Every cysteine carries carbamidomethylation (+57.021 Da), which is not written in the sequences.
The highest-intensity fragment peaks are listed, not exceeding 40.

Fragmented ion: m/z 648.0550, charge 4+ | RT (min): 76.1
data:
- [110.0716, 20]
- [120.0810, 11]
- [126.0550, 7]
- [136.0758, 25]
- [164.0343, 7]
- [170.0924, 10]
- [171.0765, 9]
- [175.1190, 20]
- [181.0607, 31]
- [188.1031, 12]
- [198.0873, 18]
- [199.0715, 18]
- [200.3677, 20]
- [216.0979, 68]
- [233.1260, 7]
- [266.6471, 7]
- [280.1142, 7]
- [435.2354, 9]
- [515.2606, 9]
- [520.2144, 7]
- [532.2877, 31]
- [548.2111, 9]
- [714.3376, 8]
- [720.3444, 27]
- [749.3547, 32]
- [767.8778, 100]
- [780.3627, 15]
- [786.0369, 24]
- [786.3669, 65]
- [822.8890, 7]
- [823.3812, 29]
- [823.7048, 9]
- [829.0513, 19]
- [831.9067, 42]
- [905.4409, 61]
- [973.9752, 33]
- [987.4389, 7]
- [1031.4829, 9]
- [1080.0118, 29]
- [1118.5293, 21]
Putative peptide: SQQSPDHFQPYRPYYYPPYR, confident
Precursor mass error: +1.4 ppm
Matched intensity: 67%
Bond coverage: 12 of 19
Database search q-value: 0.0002
Protein match: Spermatophorin SP23 (SP23, Q27022)
Species: Tenebrio molitor
Neutral mass: 2588.191 Da
Assignments: 175.1190 [y1], 435.2354 [y3], 532.2877 [y4], 266.6471 [y4++], 1118.5293 [y8], 767.8778 [y11++], 831.9067 [y12++], 905.4409 [y13++], 973.9752 [y14++], 1031.4829 [y15++], 1080.0118 [y16++], 720.3444 [y16+++], 749.3547 [y17+++], 216.0979 [b2], 515.2606 [y4-NH3], 198.0873 [b2-H2O], 199.0715 [b2-NH3], 188.1031 [a2], 110.0716 [imm H], 120.0810 [imm F], 136.0758 [imm Y]

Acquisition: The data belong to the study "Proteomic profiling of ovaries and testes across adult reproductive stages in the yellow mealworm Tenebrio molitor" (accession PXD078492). The sample derives from Tenebrio molitor. The digest was prepared with trypsin. Setup: Q Exactive HF, HCD.